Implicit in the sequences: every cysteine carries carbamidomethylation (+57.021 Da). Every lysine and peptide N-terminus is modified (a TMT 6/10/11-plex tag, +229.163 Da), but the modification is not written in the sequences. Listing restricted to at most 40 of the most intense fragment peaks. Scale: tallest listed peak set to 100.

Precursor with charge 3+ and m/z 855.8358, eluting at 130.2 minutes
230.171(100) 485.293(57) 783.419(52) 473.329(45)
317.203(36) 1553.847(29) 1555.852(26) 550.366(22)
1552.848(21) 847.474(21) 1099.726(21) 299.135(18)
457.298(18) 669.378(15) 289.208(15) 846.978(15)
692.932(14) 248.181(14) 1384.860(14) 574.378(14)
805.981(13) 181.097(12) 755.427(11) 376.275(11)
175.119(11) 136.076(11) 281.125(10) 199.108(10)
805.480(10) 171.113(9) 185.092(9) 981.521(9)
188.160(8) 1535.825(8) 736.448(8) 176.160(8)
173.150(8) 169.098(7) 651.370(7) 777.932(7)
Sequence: SPAPSNPTLSPSTPAKTPK (0.99)
Mods: only the fixed ones
Elemental formula: C106[13C]12H196N25[15N]3O34
Theoretical neutral mass: 2564.4782 Da
Precursor mass error: +2.9 ppm
Matched intensity: 72%
Backbone bonds with an ion: 11 of 18
Protein: Myb-binding protein 1A (Mybbp1a, Q7TPV4)
Position in protein: 1244-1262
Neutral mass: 2564.486 Da
Matched peaks:
  376.275 y1
  473.329 y2
  574.378 y3
  1099.726 y6
  550.366 y6++
  1384.860 y9
  692.932 y9++
  736.448 y10++
  317.203 b1
  485.293 b3
  669.378 b5
  783.419 b6
  981.521 b8
  651.370 b5-H2O
  289.208 a1
  457.298 a3
  755.427 a6
  169.098 int PA
  171.113 int PT-CO
  181.097 int PT-H2O
  185.092 int PS
  199.108 int PT
  281.125 int PSN-H2O
  299.135 int PSN
  230.171 cleaved tag

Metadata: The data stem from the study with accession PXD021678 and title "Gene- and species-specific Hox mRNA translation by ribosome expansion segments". Material from Mus musculus was analysed. Enzyme: trypsin. Spectra from LTQ Orbitrap Elite, fragmentation method HCD.